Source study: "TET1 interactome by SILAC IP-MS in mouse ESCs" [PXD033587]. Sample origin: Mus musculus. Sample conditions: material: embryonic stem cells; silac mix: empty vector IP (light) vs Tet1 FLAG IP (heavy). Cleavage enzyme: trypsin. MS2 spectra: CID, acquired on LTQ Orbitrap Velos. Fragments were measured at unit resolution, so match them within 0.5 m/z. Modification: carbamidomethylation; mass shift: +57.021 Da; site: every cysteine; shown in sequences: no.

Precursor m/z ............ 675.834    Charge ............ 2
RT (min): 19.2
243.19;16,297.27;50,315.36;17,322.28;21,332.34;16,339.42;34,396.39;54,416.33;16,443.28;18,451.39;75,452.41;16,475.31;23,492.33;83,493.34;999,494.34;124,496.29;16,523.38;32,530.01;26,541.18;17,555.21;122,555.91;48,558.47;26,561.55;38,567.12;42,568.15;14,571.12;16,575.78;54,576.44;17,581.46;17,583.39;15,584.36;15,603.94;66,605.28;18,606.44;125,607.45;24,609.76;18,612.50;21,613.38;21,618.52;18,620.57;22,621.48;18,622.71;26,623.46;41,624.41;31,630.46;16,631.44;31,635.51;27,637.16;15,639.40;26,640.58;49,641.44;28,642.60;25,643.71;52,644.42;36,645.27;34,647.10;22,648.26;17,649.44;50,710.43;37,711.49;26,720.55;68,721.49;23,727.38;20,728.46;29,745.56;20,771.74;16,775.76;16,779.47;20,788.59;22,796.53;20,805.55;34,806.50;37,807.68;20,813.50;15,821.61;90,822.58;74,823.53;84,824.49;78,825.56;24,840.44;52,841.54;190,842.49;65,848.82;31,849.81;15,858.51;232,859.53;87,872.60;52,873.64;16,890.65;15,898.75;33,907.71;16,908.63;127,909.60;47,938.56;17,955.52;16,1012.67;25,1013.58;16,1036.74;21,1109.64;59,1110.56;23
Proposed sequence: AENQSTNLPGPGR[+10.0083]
Assignment confidence: 0.99
Could also be: n/a
Chemical formula: C48[13C]6H89N15[15N]4O21; Bonds covered: 9 of 12; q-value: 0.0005; Source protein: Highly divergent homeobox (Hdx, Q14B70); Species: Mus musculus; Neutral mass: 1349.653 Da; Order not fixed by the main ion series: A1-N3, G12-R13
Fragment matches: 339.42 = y_3 | 396.39 = y_4 | 493.34 = y_5 | 606.44 = y_6 | 720.55 = y_7 | 821.61 = y_8 | 908.63 = y_9 | 1036.74 = y_10 | 745.56 = b_7 | 858.51 = b_8 | 1012.67 = b_10 | 1109.64 = b_11 | 322.28 = y_3-NH3 | 297.27 = b_3-H2O | 613.38 = b_6-H2O | 728.46 = b_7-NH3 | 840.44 = b_8-H2O | 841.54 = b_8-NH3 | 494.34 = y_5 13C | 607.45 = y_6 13C | 721.49 = y_7 13C | 842.49 = b_8-NH3 13C | 859.53 = b_8 13C | 909.60 = y_9 13C | 1013.58 = b_10 13C | 1110.56 = b_11 13C